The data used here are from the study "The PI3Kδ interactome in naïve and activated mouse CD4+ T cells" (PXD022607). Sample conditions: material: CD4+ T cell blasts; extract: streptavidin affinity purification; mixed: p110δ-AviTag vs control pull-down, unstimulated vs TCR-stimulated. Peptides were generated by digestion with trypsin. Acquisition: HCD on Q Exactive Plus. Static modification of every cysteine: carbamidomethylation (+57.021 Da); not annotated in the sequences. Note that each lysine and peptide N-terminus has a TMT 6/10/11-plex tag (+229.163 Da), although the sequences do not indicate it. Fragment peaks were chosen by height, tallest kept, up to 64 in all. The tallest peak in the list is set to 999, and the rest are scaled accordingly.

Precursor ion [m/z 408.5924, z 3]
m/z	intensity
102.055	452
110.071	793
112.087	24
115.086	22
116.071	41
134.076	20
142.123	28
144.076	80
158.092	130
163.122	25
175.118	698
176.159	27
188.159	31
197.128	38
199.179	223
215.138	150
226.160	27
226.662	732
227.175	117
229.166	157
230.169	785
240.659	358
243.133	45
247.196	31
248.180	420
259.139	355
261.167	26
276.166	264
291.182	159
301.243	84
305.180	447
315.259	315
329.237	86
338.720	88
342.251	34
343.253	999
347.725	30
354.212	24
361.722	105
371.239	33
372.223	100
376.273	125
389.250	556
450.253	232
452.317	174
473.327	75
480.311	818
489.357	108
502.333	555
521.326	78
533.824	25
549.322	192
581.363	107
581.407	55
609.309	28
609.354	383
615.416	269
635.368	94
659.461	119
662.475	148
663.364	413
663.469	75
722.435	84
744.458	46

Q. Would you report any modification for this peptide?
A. Modifications to report: none.

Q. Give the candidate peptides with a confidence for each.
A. LHELIITR
Estimated confidence: 0.99

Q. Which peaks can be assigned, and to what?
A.
102.055  Imm-E
110.071  Imm-H
112.087  Imm-R-NH3
158.092  y1-NH3
175.118  y1
197.128  internal IT-H2O
199.179  internal LI-CO
215.138  internal IT
227.175  internal LI
230.169  whole tag
240.659  b2++
243.133  internal EL
259.139  y2-NH3
276.166  y2
305.180  b3++
315.259  a1
343.253  b1
361.722  b4++
371.239  y3-H2O
372.223  y3-NH3
389.250  y3
452.317  a2
480.311  b2
502.333  y4
581.363  a3
609.354  b3
615.416  y5
722.435  b4
744.458  y6

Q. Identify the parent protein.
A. Calpain-1 catalytic subunit (Capn1, O35350), residues 654 to 661.